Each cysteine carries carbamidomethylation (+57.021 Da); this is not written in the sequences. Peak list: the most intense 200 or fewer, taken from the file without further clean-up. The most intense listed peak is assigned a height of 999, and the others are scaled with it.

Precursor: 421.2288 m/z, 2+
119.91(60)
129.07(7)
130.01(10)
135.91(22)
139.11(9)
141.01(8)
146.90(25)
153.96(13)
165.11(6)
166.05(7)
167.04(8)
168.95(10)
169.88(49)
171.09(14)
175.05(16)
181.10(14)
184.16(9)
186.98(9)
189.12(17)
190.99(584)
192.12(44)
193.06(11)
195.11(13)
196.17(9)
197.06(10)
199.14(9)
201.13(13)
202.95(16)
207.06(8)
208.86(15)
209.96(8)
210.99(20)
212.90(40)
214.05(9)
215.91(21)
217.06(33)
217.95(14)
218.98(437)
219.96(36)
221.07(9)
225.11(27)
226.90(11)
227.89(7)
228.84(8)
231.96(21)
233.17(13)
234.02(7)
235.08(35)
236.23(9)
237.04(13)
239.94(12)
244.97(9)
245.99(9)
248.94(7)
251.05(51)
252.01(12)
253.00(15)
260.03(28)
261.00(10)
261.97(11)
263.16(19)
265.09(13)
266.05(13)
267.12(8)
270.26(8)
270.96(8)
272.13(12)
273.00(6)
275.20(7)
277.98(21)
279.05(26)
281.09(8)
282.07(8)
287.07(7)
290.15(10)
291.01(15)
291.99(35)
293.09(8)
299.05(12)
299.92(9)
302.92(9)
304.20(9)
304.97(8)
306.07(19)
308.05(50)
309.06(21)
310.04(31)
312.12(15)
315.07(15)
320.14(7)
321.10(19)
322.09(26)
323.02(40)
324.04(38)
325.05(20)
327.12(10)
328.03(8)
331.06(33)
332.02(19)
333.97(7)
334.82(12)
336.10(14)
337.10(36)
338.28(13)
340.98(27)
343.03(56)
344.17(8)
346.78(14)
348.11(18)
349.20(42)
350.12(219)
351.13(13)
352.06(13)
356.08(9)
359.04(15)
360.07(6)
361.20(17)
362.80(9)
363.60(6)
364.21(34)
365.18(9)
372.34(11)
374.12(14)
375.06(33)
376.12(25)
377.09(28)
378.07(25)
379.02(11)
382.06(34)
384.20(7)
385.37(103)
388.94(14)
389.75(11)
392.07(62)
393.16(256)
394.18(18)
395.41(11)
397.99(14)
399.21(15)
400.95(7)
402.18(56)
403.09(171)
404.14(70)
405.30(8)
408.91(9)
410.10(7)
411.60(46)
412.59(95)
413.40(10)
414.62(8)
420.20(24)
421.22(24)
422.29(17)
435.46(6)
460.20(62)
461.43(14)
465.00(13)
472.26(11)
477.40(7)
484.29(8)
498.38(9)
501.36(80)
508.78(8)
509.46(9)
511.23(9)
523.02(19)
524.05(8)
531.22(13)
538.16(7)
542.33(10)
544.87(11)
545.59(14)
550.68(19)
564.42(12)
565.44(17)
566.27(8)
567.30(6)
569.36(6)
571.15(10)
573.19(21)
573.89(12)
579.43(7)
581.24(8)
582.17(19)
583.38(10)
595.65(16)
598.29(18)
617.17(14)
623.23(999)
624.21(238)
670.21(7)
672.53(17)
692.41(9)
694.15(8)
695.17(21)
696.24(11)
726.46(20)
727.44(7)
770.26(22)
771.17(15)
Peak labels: 146.90 -> y1 +K, 260.03 -> y2 +L, 331.06 -> y3 +A, 460.20 -> y4 +E, 623.23 -> y5 +Y, 770.26 -> y6 +F, 385.37 -> y6(2+), 218.98 -> b2 +AF, 382.06 -> b3 +Y, 695.17 -> b6 +EAL, 364.21 -> b3-18, 190.99 -> a2, 119.91 -> imm(F), 135.91 -> imm(Y), 365.18 -> b3-18 13C, 624.21 -> y5 13C, 696.24 -> b6 13C
Best match: AFYEALK (prob. 0.99)
Modifications: none
Intensity explained: 43%
Protein's organism: Escherichia coli
Measured neutral mass: 840.443 Da

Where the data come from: This sample is of Escherichia coli origin. Sample conditions: material: cells. The digest was prepared with trypsin. The spectra come from LTQ Orbitrap Elite, and fragmentation was by CID. The fragment scans are low resolution (about ±0.5 m/z).